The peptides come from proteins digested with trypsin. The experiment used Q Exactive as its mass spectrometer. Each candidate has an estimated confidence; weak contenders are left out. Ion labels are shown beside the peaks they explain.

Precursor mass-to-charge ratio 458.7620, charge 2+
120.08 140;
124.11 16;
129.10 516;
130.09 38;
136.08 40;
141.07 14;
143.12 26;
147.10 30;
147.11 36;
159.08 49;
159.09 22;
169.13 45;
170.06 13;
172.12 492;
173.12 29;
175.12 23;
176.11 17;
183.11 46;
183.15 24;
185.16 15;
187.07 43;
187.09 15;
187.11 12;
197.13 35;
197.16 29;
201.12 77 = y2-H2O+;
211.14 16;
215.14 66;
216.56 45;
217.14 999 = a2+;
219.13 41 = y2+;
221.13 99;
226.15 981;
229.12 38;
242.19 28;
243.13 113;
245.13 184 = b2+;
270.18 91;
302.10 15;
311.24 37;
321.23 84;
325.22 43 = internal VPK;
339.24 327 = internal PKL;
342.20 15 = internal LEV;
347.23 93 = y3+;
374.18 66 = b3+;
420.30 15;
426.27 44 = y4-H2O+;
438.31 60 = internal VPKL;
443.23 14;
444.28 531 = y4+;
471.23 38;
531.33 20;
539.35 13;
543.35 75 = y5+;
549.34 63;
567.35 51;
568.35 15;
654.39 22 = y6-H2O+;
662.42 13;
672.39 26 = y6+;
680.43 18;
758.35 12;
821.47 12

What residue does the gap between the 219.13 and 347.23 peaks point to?
A gap of 128.10 fits lysine (K), residue mass 128.09.

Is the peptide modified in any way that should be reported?
No.

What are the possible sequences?
MLEVPKLS (0.99)

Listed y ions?
y2, y3, y4, y5 and y6.